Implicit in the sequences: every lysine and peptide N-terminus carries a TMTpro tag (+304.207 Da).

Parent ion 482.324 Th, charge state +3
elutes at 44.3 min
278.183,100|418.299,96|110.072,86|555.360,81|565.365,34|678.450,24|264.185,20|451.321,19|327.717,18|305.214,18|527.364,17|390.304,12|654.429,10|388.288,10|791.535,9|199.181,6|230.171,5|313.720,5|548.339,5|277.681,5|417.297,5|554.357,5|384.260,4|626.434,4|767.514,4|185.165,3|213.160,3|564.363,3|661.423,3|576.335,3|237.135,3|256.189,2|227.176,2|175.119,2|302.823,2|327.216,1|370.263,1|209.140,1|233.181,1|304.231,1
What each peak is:
278.183 → b2 2+
418.299 → b1
110.072 → imm(H)
555.360 → b2
565.365 → y2
678.450 → y3
451.321 → y1
327.717 → b3 2+
305.214 → intact tag
527.364 → a2
390.304 → a1
654.429 → b3
791.535 → y4
199.181 → int LL-CO
548.339 → y2-NH3
384.260 → b4 2+
626.434 → a3
767.514 → b4
185.165 → int VL-CO
213.160 → int VL
661.423 → y3-NH3
237.135 → int HV
227.176 → int LL
209.140 → int HV-CO
Peptide call: LHVLLNK
Est. probability: 0.99
PTMs: only the fixed ones
Share of listed intensity explained: 89%
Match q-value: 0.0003
Source protein: E3 ubiquitin-protein ligase RNF213 (Rnf213, E9Q555)
Residues: 3531-3537
Taxon: Mus musculus
Measured neutral mass: 1443.950 Da

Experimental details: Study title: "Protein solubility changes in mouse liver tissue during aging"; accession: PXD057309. The sample derives from Mus musculus. Protein cleavage by trypsin. MS/MS on Orbitrap Exploris 480, fragmentation by HCD.